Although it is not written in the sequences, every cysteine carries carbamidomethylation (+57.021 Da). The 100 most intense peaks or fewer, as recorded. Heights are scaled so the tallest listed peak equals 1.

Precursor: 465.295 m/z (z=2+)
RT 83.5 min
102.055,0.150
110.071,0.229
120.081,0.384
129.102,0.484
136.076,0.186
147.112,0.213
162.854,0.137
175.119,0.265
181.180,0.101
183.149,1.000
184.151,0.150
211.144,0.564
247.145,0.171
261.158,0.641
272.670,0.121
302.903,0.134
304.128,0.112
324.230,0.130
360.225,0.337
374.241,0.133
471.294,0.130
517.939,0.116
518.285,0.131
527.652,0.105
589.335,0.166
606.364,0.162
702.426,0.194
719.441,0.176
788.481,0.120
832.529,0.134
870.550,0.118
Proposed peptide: PLIFVVNK (confident, 99%)
Chemical formula: C46H76N10O10
Matched intensity: 72%
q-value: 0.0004
Measured neutral mass: 928.575 Da
Peak assignments: 147.112 [y1]; 261.158 [y2]; 360.225 [y3]; 606.364 [y5]; 719.441 [y6]; 832.529 [y7]; 211.144 [b2]; 324.230 [b3]; 471.294 [b4]; 129.102 [y1-H2O]; 589.335 [y5-NH3]; 702.426 [y6-NH3]; 183.149 [a2]; 247.145 [internal-FV]; 374.241 [internal-LIF]; 120.081 [Imm-F]; 184.151 [a2 isotope]

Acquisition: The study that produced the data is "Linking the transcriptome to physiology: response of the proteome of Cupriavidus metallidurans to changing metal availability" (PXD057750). The sample was obtained from Cupriavidus metallidurans CH34. Sample details: medium: Tris-buffered mineral salt medium with sodium gluconate. The protein sample was treated with trypsin for digestion. Spectra were recorded on Orbitrap Exploris 480 using HCD fragmentation.